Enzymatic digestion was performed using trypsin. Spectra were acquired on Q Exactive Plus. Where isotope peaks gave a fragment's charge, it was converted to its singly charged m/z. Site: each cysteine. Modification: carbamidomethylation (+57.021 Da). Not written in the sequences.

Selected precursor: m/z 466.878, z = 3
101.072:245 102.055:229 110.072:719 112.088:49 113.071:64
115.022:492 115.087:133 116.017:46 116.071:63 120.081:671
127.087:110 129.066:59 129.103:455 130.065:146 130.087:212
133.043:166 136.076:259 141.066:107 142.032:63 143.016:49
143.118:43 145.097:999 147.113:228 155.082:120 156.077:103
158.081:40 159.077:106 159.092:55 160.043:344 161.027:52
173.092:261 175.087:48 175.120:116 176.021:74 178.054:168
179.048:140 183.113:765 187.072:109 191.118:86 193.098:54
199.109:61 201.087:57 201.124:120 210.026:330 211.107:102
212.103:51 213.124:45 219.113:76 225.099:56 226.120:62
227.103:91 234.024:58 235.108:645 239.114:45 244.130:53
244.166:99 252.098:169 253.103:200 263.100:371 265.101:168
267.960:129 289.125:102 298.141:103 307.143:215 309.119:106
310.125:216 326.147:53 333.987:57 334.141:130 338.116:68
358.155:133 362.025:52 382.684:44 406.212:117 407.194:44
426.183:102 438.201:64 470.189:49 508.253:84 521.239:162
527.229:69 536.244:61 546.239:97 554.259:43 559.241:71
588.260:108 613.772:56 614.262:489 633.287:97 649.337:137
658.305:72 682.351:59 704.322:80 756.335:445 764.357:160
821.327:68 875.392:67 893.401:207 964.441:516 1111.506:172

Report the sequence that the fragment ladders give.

A precursor at m/z 466.878 with charge 3+ means a neutral mass of 1397.612 Da.

y ladder from the C-terminus, baseline water + proton = 19.018:
y1 147.113: +128.095 = K
y2 307.143: +160.030 = C(+57.02)
y3 406.212: +99.069 = V
y4 521.239: +115.027 = D
y5 649.337: +128.098 = K
y6 764.357: +115.020 = D
y7 893.401: +129.044 = E
y8 964.441: +71.040 = A
y9 1111.506: +147.065 = F
From the last y ion to the whole peptide (MH+): 287.11 = a gap (could be T + W, in either order)

Reading, N- to C-terminus: <287.11>FAEDKDVCK (unresolved stretches are given as masses).

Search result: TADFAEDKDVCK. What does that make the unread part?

Gap 287.11 -> TAD (287.112)
Peptide mass: 1397.613 Da (calculated).

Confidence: secure, 99%
Annotated peaks: 102.06 is Imm-E, 120.08 is Imm-F, 129.10 is y1-H2O, 130.09 is y1-NH3, 133.04 is Imm-C(cam), 145.10 is a2, 147.11 is y1, 155.08 is b2-H2O, 173.09 is b2, 307.14 is y2, 334.14 is int ADF, 382.68 is y6++, 406.21 is y3, 438.20 is y7-H2O++, 521.24 is y4, 613.77 is y10++, 649.34 is y5, 764.36 is y6, 875.39 is y7-H2O, 893.40 is y7, 964.44 is y8, 1111.51 is y9